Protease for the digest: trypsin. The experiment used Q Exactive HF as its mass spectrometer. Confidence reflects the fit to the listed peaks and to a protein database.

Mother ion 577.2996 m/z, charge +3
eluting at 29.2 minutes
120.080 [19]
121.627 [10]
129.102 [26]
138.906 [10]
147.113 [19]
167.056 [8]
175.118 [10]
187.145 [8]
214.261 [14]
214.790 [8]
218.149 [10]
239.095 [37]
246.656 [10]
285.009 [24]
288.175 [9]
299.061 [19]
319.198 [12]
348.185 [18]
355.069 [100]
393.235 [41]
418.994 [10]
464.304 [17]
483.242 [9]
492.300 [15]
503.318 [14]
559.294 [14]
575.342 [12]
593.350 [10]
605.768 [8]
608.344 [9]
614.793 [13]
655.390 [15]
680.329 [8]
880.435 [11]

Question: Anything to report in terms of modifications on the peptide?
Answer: No modification to report.

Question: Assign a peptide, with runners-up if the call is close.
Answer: RVHVTQEDFDLATAK 0.99

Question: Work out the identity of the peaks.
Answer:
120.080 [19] b2-NH3(2+)
121.627 [10] none
129.102 [26] y1-H2O
138.906 [10] none
147.113 [19] y1
167.056 [8] none
175.118 [10] none
187.145 [8] none
214.261 [14] none
214.790 [8] none
218.149 [10] y2
239.095 [37] none
246.656 [10] b4(2+)
285.009 [24] none
288.175 [9] b5-H2O(2+)
299.061 [19] none
319.198 [12] y3
348.185 [18] none
355.069 [100] none
393.235 [41] b3
418.994 [10] none
464.304 [17] none
483.242 [9] b8(2+)
492.300 [15] b4
503.318 [14] y5
559.294 [14] none
575.342 [12] b5-H2O
593.350 [10] b5
605.768 [8] none
608.344 [9] none
614.793 [13] none
655.390 [15] none
680.329 [8] none
880.435 [11] y8

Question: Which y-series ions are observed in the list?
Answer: y1, y2, y3, y5 and y8.

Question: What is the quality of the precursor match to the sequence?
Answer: Theoretical m/z 577.3004; mass error -1.5 ppm.

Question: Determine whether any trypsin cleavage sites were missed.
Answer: 1, namely after R1.

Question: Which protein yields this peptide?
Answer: 26S proteasome regulatory subunit 8 homolog (ASPBRDRAFT_114682, A0A1L9UYZ9), residues 358 to 372.